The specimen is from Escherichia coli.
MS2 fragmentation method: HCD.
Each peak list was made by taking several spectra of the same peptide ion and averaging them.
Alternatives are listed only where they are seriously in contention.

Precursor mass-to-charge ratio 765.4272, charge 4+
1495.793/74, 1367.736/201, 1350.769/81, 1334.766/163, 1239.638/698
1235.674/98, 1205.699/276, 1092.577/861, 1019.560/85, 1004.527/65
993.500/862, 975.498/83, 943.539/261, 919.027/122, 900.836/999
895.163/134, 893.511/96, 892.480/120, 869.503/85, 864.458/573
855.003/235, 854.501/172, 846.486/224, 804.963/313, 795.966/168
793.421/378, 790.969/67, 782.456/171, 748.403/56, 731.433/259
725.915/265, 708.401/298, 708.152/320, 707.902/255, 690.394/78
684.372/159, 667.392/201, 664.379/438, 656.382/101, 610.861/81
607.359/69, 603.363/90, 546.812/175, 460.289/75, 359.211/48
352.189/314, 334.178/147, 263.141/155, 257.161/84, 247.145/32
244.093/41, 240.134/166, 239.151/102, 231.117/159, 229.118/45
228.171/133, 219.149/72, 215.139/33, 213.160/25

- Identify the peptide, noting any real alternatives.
  * MVKPGINLREIGAAIQKFVEAEGFSVVR (near certain)

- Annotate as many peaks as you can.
  y4 460.289
y5 607.359
y6 664.379
y7 793.421
y8 864.458
y9 993.500
y10 1092.577
y11 1239.638
y12 1367.736
y12^2 684.372
y13 1495.793
y13^2 748.403
y25^3 900.836
y26^3 943.539
y26^4 707.902
b2 231.117
b3 359.211
b13^2 690.394
b14^2 725.915
b15^2 782.456
b16^2 846.486
b18^3 656.382
y2-NH3 257.161
y9-H2O 975.498
int(FV-CO) 219.149
int(VK) 228.171
int(VE) 229.118
int(FV) 247.145
int(FSV) 334.178
y26^4 13C 708.152
y26^4 13C2 708.401